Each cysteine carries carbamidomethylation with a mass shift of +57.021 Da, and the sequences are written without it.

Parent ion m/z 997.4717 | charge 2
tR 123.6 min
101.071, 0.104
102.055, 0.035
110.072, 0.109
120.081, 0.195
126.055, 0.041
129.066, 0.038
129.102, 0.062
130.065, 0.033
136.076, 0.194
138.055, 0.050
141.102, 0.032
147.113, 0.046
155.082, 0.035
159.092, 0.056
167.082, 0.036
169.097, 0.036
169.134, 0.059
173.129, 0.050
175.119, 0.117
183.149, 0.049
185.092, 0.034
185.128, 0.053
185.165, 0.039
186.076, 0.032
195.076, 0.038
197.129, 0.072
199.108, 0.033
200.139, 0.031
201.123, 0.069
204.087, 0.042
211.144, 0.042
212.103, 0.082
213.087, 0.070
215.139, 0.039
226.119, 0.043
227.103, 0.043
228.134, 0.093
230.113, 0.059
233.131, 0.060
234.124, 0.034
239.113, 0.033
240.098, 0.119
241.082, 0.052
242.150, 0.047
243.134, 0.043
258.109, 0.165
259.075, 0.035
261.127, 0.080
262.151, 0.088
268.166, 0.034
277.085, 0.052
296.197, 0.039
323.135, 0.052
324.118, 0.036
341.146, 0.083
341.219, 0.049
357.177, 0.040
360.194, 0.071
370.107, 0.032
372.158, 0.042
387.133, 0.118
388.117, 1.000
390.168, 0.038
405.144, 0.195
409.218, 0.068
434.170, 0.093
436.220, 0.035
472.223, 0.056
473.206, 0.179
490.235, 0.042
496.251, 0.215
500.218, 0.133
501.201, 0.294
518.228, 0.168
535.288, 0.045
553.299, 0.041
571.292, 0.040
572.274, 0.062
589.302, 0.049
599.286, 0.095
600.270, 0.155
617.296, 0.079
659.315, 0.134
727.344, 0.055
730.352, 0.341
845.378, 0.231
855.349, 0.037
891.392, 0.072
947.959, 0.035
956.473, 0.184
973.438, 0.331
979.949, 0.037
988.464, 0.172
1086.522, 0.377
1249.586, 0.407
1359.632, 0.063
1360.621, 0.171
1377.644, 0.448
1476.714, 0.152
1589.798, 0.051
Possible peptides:
1. QEM[+15.9949]LVQYLQDAYSFSR, probability 99%
Formula: C88H132N22O29S
Calculated monoisotopic mass: 1992.9251 Da
From protein: Condensin complex subunit 1 (NCAPD2, Q15021)
Location: 617-632
Measured neutral mass: 1992.929 Da
Annotation: 101.071 -> a1 | 102.055 -> immonium E | 120.081 -> immonium F | 136.076 -> immonium Y | 175.119 -> y1 | 200.139 -> internal VQ-CO | 228.134 -> internal VQ | 230.113 -> a2 | 233.131 -> internal M[+15.9949]L-CO | 240.098 -> b2-H2O | 241.082 -> b2-NH3 | 242.150 -> internal LQ | 258.109 -> b2 | 259.075 -> internal EM[+15.9949]-H2O | 261.127 -> internal M[+15.9949]L | 262.151 -> y2 | 277.085 -> internal EM[+15.9949] | 341.146 -> b3-CH4SO | 341.219 -> internal LVQ | 357.177 -> internal LQD | 360.194 -> internal M[+15.9949]LV | 372.158 -> internal EM[+15.9949]L-H2O | 387.133 -> b3-H2O | 388.117 -> b3-NH3 | 390.168 -> internal EM[+15.9949]L | 405.144 -> b3 | 409.218 -> y3 | 490.235 -> a4 | 496.251 -> y4 | 500.218 -> b4-H2O | 501.201 -> b4-NH3 | 518.228 -> b4 | 553.299 -> b5-CH4SO | 589.302 -> a5 | 599.286 -> b5-H2O | 600.270 -> b5-NH3 | 617.296 -> b5 | 659.315 -> y5 | 727.344 -> b6-H2O | 730.352 -> y6 | 845.378 -> y7 | 891.392 -> b7-NH3 | 973.438 -> y8 | 988.464 -> precursor-H2O 2+ | 1086.522 -> y9 | 1249.586 -> y10 | 1359.632 -> y11-H2O | 1360.621 -> y11-NH3 | 1377.644 -> y11 | 1476.714 -> y12 | 1589.798 -> y13

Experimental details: The sample derives from Homo sapiens. Conditions of this sample: strain: SH-SY5Y; material: cells; genotype: tetracycline-inducible TrkA expression, induced; treatment: NGF, unstimulated control (SILAC mix); method: Q Exactive, triple SILAC labelling; extract: whole proteome, fractionated; silac time points: 0, 24, 48 h; fraction: F2. Digestion: trypsin. Peptide fragmentation: HCD.